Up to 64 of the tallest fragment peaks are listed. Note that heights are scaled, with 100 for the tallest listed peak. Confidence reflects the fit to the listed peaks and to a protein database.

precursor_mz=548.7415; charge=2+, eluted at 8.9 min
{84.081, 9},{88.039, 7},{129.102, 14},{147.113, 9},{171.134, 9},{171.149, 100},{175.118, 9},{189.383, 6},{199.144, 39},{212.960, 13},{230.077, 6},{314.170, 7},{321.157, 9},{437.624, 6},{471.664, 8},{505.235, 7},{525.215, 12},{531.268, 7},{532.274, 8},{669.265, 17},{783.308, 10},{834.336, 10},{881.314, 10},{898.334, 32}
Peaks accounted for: 147.113 [y(1) +K]; 321.157 [y(2) +C[+71.0371]]; 525.215 [y(4) +GM[+15.9949]]; 669.265 [y(6) +GS]; 783.308 [y(7) +N]; 898.334 [y(8) +D]; 199.144 [b(2) +VV]; 314.170 [b(3) +D]; 129.102 [y(1)-H2O]; 834.336 [y(8)-CH4SO]; 881.314 [y(8)-NH3]; 171.149 [a(2)]; 230.077 [int DN]; 84.081 [imm. K-NH3]; 88.039 [imm. D]
Leading candidate: VVDNGSGM[+15.9949]C[+71.0371]K
ID confidence: almost certain, 99%
Competing matches: none found
Precursor error: -0.4 ppm
Matched intensity: 80%
Bonds covered: 6 of 9
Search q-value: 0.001
Neutral mass: 1095.468 Da
Specificity: one end was not made by the enzyme

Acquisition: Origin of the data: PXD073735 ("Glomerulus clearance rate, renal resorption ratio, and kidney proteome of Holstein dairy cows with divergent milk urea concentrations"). Sample: Bos taurus. Experimental condition: strain: German Holstein; material: kidney cortex and medulla; medium: total mixed ration, 15% crude protein. The protease used was trypsin. Analysis was carried out on Q Exactive HF.